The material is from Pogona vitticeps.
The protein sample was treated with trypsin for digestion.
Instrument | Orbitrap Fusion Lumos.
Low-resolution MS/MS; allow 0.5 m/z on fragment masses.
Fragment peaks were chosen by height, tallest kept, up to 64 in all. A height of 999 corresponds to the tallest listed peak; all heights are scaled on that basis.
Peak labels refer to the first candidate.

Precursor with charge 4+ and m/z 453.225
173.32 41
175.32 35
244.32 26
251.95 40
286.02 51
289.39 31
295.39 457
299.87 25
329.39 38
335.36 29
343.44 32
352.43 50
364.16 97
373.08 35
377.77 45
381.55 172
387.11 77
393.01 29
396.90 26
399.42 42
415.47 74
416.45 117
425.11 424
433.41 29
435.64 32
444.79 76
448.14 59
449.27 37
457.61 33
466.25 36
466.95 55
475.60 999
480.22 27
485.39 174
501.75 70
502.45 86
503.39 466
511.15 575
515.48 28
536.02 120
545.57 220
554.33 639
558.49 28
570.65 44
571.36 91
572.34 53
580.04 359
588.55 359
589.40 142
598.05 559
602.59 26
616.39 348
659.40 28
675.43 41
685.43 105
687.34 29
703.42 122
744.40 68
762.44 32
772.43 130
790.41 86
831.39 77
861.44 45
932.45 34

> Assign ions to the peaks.
mz,ion
175.32,y1 +R
589.40,y5
295.39,y5^2+
381.55,y7^2+ +GD
475.60,y9^2+ +TS
511.15,y10^2+ +A
598.05,y12^2+ +SS
503.39,b5
616.39,b6 +L
703.42,b7 +S
790.41,b8 +S
861.44,b9 +A
571.36,y5-H2O
687.34,y6-NH3
744.40,y7-NH3
831.39,y8-NH3
485.39,b5-H2O
685.43,b7-H2O
772.43,b8-H2O

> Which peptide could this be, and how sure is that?
SRTASLSSATSGDGNRSR (confidence 99%)